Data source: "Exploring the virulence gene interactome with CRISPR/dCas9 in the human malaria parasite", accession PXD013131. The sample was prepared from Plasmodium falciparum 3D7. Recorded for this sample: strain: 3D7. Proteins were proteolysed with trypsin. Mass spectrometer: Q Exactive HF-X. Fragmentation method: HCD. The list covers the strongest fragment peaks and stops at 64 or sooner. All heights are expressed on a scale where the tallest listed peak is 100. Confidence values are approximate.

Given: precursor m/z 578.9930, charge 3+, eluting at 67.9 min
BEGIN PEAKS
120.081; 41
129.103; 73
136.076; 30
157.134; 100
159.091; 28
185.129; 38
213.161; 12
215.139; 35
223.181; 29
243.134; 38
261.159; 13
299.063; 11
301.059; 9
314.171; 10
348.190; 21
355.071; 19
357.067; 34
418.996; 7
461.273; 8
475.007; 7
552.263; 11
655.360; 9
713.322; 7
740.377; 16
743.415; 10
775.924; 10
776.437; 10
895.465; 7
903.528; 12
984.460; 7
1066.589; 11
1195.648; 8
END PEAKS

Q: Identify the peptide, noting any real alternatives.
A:
* ALEILEYSKNIISNK: 0.99

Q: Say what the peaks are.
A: 157.13 a2, 129.10 y1-H2O, 185.13 b2, 136.08 immonium Y, 348.19 y3, 261.16 y2, 903.53 y8, 1066.59 y9, 314.17 b3, 775.92 y13^2, 461.27 y4, 1195.65 y10

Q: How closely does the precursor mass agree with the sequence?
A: The m/z should be 578.9927 in theory, so the error is +0.5 ppm.

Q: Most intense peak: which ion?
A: For m/z 157.134, the assignment is a2: the first 2 residues (AL), charge 1+, minus CO.

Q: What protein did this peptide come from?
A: PRE-binding protein (PF3D7_1011800, Q8IJS7), residues 716 to 730.